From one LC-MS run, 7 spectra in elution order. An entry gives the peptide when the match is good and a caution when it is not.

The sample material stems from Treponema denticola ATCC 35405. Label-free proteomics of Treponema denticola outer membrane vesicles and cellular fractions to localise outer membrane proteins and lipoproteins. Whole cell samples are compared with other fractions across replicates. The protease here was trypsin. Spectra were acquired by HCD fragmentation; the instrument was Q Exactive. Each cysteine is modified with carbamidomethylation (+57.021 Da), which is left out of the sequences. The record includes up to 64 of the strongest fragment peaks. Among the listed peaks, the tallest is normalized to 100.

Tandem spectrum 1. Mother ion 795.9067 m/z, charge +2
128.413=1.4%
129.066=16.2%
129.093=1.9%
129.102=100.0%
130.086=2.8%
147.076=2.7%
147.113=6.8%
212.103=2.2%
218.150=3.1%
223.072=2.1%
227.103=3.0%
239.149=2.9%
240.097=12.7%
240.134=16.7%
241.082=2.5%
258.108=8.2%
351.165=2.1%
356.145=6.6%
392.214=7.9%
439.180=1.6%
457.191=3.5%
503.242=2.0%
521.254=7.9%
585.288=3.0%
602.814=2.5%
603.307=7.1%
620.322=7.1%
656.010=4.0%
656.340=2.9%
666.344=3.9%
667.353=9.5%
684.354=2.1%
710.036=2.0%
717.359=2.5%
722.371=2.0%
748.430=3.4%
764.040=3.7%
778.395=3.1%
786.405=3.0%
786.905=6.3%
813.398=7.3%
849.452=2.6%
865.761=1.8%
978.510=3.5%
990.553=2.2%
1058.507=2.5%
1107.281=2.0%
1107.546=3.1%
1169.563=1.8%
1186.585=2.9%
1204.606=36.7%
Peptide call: EQKPEETKVESSAK with an M+1 precursor
Est. probability: 99%
Calculated mass: 1588.7944 Da
Share of listed intensity explained: 71%
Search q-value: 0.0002
Measured neutral mass: 1589.799 Da (M+1 peak)
Fragment matches: 129.102 is y1-H2O, 130.086 is y1-NH3, 147.113 is y1, 218.150 is y2, 240.097 is b2-H2O, 241.082 is b2-NH3, 258.108 is b2, 356.145 is internal PEE, 392.214 is y4, 457.191 is internal PEET, 503.242 is y5-H2O, 521.254 is y5, 585.288 is internal PEETK, 602.814 is y11++, 603.307 is y6-NH3, 620.322 is y6, 684.354 is internal PEETKV, 722.371 is y13-NH3++, 748.430 is y7, 786.405 is precursor-H2O++, 786.905 is precursor-NH3++, 849.452 is y8, 978.510 is y9, 1107.546 is y10, 1186.585 is y11-H2O, 1204.606 is y11

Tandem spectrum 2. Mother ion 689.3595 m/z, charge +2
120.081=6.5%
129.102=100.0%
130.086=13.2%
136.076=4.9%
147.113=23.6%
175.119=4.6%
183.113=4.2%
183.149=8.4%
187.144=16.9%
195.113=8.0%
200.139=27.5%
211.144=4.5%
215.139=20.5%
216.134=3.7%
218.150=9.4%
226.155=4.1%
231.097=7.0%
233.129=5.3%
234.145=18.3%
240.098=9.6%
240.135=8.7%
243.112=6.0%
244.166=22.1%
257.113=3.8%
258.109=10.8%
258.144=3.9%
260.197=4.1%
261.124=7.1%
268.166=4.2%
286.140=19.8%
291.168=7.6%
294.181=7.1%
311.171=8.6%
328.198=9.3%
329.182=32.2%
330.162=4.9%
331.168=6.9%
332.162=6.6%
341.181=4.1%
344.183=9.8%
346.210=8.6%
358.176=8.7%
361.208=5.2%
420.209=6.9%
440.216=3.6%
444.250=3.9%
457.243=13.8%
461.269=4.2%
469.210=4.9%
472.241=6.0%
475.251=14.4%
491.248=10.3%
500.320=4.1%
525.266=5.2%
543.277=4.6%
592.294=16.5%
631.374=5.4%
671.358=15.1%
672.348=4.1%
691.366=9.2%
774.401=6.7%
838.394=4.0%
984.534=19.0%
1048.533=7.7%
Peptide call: AKEPLM[Oxidation]VTAGESK with an M+1 precursor
Est. probability: 99%
Calculated mass: 1375.7017 Da
Share of listed intensity explained: 49%
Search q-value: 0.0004
Protein: Small ribosomal subunit protein uS9 (rpsI, Q73PE6)
Position in protein: 42-54
Species: Treponema denticola
Measured neutral mass: 1376.704 Da (M+1 peak)
Fragment matches: 129.102 is y1-H2O, 130.086 is y1-NH3, 147.113 is y1, 183.113 is b2-NH3, 200.139 is b2, 216.134 is y2-H2O, 234.145 is y2, 240.098 is internal AGE-H2O, 258.109 is internal AGE, 311.171 is b3-H2O, 329.182 is b3, 420.209 is y4, 491.248 is y5, 592.294 is y6, 691.366 is y7, 774.401 is y8-CH4SO, 838.394 is y8, 984.534 is y10-CH4SO, 1048.533 is y10

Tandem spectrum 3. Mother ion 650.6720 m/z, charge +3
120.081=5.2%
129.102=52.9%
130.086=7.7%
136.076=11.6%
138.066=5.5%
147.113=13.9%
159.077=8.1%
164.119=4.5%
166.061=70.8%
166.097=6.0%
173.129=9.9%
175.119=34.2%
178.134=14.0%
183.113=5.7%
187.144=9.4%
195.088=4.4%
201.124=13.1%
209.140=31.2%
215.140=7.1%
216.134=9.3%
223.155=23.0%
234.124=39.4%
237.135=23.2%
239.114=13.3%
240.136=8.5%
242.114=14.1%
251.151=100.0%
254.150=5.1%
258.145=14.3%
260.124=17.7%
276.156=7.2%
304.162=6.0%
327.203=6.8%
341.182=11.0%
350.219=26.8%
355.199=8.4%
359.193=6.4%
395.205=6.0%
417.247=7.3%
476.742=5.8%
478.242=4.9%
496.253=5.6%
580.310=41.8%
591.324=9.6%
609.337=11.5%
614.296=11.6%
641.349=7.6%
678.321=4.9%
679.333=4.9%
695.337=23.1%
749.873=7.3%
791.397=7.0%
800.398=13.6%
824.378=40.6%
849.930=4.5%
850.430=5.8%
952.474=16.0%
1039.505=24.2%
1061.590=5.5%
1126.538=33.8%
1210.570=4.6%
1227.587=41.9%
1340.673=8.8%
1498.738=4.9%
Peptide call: IHVTGTITSSKEDYLER with an M+1 precursor
Est. probability: 99%
Calculated mass: 1947.9902 Da
Share of listed intensity explained: 70%
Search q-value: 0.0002
Protein: Transcriptional regulator MntR (TDE_0114, Q73RH4)
Position in protein: 5-21
Species: Treponema denticola
Measured neutral mass: 1948.994 Da (M+1 peak)
Fragment matches: 136.076 is imm(Y), 159.077 is internal TG, 173.129 is internal VT-CO, 175.119 is y1, 183.113 is internal VT-H2O, 187.144 is internal TI-CO, 201.124 is internal VT, 209.140 is internal HV-CO, 215.140 is internal TI, 216.134 is internal SK, 223.155 is a2, 237.135 is internal HV, 240.136 is internal KE-H2O, 242.114 is internal TGT-H2O, 251.151 is b2, 258.145 is internal KE, 260.124 is internal TGT, 304.162 is y2, 350.219 is b3, 359.193 is internal VTGT, 395.205 is internal HVTG, 417.247 is y3, 476.742 is y7++, 580.310 is y4, 591.324 is b6-H2O, 609.337 is b6, 614.296 is y10++, 695.337 is y5, 749.873 is y13++, 791.397 is y14-H2O++, 800.398 is y14++, 824.378 is y6, 849.930 is y15++, 850.430 is y15++ isotope, 952.474 is y7, 1039.505 is y8, 1126.538 is y9, 1210.570 is y10-NH3, 1227.587 is y10, 1340.673 is y11, 1498.738 is y13

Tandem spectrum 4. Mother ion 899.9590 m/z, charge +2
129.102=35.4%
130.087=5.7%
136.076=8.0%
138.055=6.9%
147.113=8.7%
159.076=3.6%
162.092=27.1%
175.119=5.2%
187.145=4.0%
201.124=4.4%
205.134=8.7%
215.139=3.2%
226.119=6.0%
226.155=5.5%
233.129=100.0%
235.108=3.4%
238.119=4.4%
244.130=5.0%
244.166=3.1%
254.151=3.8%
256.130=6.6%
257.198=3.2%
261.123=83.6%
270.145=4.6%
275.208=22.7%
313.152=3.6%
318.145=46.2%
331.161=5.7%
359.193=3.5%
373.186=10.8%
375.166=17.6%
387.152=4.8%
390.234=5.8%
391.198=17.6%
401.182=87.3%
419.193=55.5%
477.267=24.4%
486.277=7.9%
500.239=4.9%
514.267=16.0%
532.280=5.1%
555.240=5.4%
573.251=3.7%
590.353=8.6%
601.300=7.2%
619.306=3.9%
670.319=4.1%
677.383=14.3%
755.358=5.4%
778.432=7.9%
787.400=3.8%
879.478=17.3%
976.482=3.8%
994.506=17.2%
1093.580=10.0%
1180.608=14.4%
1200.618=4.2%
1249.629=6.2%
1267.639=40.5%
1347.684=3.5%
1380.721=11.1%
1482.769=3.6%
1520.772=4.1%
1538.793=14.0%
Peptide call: [Delta:H(2)C(2)]-YAGTISSVDTTSISDKK
Est. probability: 90%
Calculated mass: 1797.8996 Da
Precursor mass error: +2.1 ppm
Share of listed intensity explained: 85%
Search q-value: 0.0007
Protein: Antigen, putative (TDE_2699, Q73J77)
Position in protein: 190-206
Species: Treponema denticola
Measured neutral mass: 1797.903 Da
Fragment matches: 129.102 is y1-H2O, 130.087 is y1-NH3, 136.076 is imm(Y), 147.113 is y1, 159.076 is internal GT, 162.092 is a1, 187.145 is internal TI-CO, 201.124 is internal IS, 215.139 is internal TI, 233.129 is a2, 244.130 is internal DK, 257.198 is y2-H2O, 261.123 is b2, 275.208 is y2, 313.152 is internal SDK-H2O, 318.145 is b3, 331.161 is internal SDK, 359.193 is internal GTIS, 390.234 is y3, 391.198 is a4, 401.182 is b4-H2O, 419.193 is b4, 477.267 is y4, 514.267 is b5-H2O, 532.280 is b5, 590.353 is y5, 601.300 is b6-H2O, 619.306 is b6, 677.383 is y6, 778.432 is y7, 787.400 is b8-H2O, 879.478 is y8, 994.506 is y9, 1093.580 is y10, 1180.608 is y11, 1249.629 is y12-H2O, 1267.639 is y12, 1380.721 is y13, 1520.772 is y15-H2O, 1538.793 is y15

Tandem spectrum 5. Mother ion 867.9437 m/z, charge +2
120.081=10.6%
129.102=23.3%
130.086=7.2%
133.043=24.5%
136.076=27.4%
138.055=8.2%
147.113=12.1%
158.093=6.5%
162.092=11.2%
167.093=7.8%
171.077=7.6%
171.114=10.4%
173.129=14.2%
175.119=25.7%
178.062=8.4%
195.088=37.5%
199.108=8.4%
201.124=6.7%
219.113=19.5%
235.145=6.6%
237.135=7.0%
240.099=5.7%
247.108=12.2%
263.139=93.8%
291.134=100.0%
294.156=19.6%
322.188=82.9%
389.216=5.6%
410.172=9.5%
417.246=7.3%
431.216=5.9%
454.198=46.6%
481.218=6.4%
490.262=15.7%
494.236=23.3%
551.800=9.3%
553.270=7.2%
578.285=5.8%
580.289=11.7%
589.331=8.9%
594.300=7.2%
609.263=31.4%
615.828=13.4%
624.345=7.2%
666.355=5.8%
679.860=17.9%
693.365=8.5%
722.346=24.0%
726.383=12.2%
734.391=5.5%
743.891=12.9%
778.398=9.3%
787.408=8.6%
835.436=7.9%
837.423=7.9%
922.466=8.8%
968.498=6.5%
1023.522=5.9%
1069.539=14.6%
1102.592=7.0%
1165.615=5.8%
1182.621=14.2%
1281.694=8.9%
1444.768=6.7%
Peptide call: [Delta:H(2)C(2)]-TYYVLTNQHVTGNAK
Est. probability: 80%
Measured neutral mass: 1733.873 Da
Fragment matches: 129.102 is y1-H2O, 130.086 is y1-NH3, 136.076 is imm(Y), 147.113 is y1, 201.124 is y2-NH3, 237.135 is internal HV, 263.139 is a2, 291.134 is b2, 389.216 is y4, 454.198 is b3, 481.218 is internal TNQH, 490.262 is y5, 553.270 is b4, 589.331 is y6, 666.355 is b5, 726.383 is y7, 837.423 is y8-NH3, 968.498 is y9, 1069.539 is y10, 1182.621 is y11, 1281.694 is y12, 1444.768 is y13

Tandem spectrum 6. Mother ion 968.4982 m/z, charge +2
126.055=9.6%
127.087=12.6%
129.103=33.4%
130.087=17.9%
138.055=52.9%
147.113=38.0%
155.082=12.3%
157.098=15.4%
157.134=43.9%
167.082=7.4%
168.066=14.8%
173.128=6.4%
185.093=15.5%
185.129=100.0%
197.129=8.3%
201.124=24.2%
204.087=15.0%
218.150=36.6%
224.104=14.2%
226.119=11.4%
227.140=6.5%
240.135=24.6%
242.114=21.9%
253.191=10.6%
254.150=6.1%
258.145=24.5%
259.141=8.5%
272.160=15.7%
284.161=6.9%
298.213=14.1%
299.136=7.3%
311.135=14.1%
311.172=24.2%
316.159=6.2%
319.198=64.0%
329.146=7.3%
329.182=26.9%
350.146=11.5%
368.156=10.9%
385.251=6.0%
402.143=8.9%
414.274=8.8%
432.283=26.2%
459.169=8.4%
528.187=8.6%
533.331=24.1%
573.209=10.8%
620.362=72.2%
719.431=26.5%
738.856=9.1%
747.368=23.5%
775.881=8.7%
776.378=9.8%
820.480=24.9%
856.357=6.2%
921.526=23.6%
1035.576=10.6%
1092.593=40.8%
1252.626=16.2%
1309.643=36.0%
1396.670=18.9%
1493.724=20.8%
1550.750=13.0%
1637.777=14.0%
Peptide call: IAISGPSGCGNTTVSTLTAK with an M+1 precursor
Est. probability: 99%
Calculated mass: 1933.9779 Da
Share of listed intensity explained: 81%
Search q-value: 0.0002
Protein: Cytidylate kinase (cmk, Q73NR5)
Position in protein: 16-35
Species: Treponema denticola
Measured neutral mass: 1934.982 Da (M+1 peak)
Fragment matches: 127.087 is internal GP-CO, 129.103 is y1-H2O, 130.087 is y1-NH3, 147.113 is y1, 155.082 is internal GP, 157.098 is internal PS-CO, 157.134 is a2, 167.082 is internal PS-H2O, 185.093 is internal PS, 185.129 is b2, 201.124 is y2-NH3, 218.150 is y2, 224.104 is internal SGP-H2O, 240.135 is internal ISG-H2O, 242.114 is internal SGP, 254.150 is internal AIS-H2O, 258.145 is internal ISG, 272.160 is internal AIS, 298.213 is b3, 299.136 is internal GPSG, 319.198 is y3, 329.146 is internal SGPS, 329.182 is internal AISG, 402.143 is internal PSGC, 414.274 is y4-H2O, 432.283 is y4, 459.169 is internal PSGCG, 533.331 is y5, 573.209 is internal PSGCGN, 620.362 is y6, 719.431 is y7, 738.856 is y15-NH3++, 747.368 is y15++, 775.881 is y16++, 776.378 is y16++ isotope, 820.480 is y8, 921.526 is y9, 1035.576 is y10, 1092.593 is y11, 1252.626 is y12, 1309.643 is y13, 1396.670 is y14, 1493.724 is y15, 1550.750 is y16, 1637.777 is y17

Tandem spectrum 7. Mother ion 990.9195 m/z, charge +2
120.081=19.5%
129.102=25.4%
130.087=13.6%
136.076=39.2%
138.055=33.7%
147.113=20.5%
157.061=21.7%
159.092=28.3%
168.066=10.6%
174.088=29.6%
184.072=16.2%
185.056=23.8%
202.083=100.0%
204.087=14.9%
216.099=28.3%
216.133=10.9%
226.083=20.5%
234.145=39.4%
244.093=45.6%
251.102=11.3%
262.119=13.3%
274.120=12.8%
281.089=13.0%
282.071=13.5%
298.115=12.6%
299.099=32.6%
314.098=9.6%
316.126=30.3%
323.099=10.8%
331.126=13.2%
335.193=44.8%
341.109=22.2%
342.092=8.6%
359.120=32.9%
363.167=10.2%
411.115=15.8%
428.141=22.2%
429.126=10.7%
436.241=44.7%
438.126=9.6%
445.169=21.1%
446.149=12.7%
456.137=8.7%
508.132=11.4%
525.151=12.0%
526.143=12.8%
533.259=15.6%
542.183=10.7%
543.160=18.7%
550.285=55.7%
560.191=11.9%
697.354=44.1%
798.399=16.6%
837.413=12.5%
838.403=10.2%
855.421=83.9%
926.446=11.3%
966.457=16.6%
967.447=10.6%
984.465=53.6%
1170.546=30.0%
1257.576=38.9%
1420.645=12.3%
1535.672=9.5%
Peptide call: NSNEDYSWEGTFNTTSK with an M+1 precursor
Est. probability: 99%
Calculated mass: 1978.8181 Da
Share of listed intensity explained: 82%
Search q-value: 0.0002
Protein: SIMPL domain-containing protein (TDE_1796, Q73LN0)
Position in protein: 218-234
Species: Treponema denticola
Measured neutral mass: 1979.824 Da (M+1 peak)
Fragment matches: 120.081 is imm(F), 129.102 is y1-H2O, 130.087 is y1-NH3, 136.076 is imm(Y), 147.113 is y1, 159.092 is imm(W), 174.088 is a2, 184.072 is b2-H2O, 185.056 is b2-NH3, 202.083 is b2, 216.099 is internal NT, 216.133 is y2-H2O, 226.083 is internal NE-H2O, 234.145 is y2, 244.093 is internal NE, 251.102 is internal YS, 262.119 is internal FN, 274.120 is internal SW, 298.115 is b3-H2O, 299.099 is b3-NH3, 316.126 is b3, 331.126 is internal SNE, 335.193 is y3, 341.109 is internal NED-H2O, 359.120 is internal NED, 363.167 is internal TFN, 428.141 is b4-NH3, 436.241 is y4, 445.169 is b4, 533.259 is y5-NH3, 542.183 is b5-H2O, 550.285 is y5, 560.191 is b5, 697.354 is y6, 798.399 is y7, 837.413 is y8-H2O, 838.403 is y8-NH3, 855.421 is y8, 966.457 is y9-H2O, 984.465 is y9, 1170.546 is y10, 1257.576 is y11, 1420.645 is y12, 1535.672 is y13